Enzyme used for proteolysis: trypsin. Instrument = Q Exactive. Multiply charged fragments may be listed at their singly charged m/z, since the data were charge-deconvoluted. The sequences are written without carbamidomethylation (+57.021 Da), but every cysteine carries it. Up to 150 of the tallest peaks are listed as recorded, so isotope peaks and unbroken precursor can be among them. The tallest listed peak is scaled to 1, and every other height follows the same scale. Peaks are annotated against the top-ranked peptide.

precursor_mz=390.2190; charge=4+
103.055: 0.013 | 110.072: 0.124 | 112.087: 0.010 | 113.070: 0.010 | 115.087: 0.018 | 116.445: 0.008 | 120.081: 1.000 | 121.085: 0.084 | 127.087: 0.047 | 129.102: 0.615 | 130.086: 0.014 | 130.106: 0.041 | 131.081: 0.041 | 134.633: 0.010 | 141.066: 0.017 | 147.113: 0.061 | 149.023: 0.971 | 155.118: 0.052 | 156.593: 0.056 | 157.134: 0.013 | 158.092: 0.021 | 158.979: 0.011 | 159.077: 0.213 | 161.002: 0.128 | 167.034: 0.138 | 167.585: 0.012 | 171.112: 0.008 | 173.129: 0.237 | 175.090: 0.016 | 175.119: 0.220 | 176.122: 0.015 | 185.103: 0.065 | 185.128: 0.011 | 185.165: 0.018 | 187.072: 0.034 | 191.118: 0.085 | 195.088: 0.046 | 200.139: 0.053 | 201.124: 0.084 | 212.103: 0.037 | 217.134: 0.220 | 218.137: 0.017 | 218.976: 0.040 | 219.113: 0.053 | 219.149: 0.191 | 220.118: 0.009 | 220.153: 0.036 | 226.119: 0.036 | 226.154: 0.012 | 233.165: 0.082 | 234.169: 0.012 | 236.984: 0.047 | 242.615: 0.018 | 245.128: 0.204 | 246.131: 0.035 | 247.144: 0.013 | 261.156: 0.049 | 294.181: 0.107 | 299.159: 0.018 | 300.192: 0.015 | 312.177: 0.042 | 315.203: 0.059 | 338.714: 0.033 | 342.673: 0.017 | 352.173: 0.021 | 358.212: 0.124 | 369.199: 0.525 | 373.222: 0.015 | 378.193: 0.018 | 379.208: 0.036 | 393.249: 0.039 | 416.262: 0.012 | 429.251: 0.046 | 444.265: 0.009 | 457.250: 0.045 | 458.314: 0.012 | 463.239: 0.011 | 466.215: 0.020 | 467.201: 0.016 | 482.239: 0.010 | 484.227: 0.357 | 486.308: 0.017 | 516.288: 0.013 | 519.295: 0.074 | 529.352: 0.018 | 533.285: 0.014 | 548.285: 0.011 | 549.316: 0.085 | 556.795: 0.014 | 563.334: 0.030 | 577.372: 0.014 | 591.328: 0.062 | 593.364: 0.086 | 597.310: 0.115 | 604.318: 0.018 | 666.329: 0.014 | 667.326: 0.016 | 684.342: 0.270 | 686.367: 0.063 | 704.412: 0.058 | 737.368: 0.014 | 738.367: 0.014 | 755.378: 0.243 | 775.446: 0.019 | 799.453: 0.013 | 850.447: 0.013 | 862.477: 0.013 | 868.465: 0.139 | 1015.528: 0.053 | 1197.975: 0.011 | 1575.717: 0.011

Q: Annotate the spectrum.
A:
175.119: y1 +R
312.177: y2 +H
156.593: y2²⁺
369.199: y3 +G
185.103: y3²⁺
484.227: y4 +D
242.615: y4²⁺
597.310: y5 +L
299.159: y5²⁺
684.342: y6 +S
342.673: y6²⁺
755.378: y7 +A
378.193: y7²⁺
868.465: y8 +L
1015.528: y9 +F
556.795: y10²⁺ +P
247.144: b2 +VF
158.092: y1-NH3
352.173: y3-NH3
466.215: y4-H2O
467.201: y4-NH3
666.329: y6-H2O
737.368: y7-H2O
850.447: y8-H2O
548.285: y10-NH3²⁺
429.251: b4-NH3
219.149: a2
131.081: int(AS-CO)
141.066: int(AS-H2O)
157.134: int(LA-CO)
159.077: int(AS)
173.129: int(SL-CO)
185.128: int(LA)
191.118: int(FA-CO)
195.088: int(GH)
200.139: int(AK)
201.124: int(SL)
217.134: int(PF-CO)
219.113: int(FA)
226.154: int(KP)
245.128: int(PF)
358.212: int(PFL)
373.222: int(KPF)
486.308: int(KPFL)
110.072: imm(H)
112.087: imm(R-NH3)
120.081: imm(F)
121.085: imm(F) isotope
176.122: y1 isotope
218.137: int(PF-CO) isotope
220.118: int(FA) isotope
220.153: a2 isotope
246.131: int(PF) isotope

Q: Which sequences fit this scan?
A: VFAKPFLASLDGHR 99%

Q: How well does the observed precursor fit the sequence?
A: Calculated m/z: 390.2189; error: +0.4 ppm.

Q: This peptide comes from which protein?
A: DDB1- and CUL4-associated factor 13 (DCAF13, Q9NV06), residues 53 to 66.